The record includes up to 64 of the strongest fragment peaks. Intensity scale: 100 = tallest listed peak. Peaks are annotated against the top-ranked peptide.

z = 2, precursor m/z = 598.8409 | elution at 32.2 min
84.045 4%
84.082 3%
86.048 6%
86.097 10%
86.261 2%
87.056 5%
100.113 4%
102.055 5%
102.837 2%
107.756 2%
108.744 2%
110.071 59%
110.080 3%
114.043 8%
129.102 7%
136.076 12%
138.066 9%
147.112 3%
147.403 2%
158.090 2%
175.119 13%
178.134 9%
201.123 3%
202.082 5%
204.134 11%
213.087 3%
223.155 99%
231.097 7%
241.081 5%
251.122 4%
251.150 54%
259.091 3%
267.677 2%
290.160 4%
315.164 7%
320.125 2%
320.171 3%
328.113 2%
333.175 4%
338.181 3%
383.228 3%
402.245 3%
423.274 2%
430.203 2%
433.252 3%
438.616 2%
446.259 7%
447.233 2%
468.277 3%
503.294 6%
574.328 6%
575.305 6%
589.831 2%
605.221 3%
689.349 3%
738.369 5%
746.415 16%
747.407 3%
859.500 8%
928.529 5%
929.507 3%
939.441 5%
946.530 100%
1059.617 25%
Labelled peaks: y9 = 946.530; a2 = 223.155; imm(H) = 110.071; b2 = 251.150; y10 = 1059.617; y7 = 746.415; y1 = 175.119; imm(L/I) = 86.097; y8 = 859.500; internal NS = 202.082; y9-H2O = 928.529; imm(N) = 87.056; b4-H2O = 433.252; b3 = 338.181; b3-H2O = 320.171; internal IS = 201.123; y9-NH3 = 929.507; y4 = 447.233; y1-NH3 = 158.090; precursor-H2O(2+) = 589.831; y4-NH3 = 430.203
Top candidate: HISISLVNSAR, 99%
Formula: C51H89N17O16; Monoisotopic mass: 1195.6673 Da; Cleavages seen: 6 of 10; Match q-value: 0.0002; Organism: Aspergillus brasiliensis

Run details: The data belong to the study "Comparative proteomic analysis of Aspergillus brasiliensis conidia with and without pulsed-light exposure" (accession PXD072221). The sample analysed here came from Aspergillus brasiliensis CBS 101740. For digestion, trypsin was used. Run on Q Exactive HF.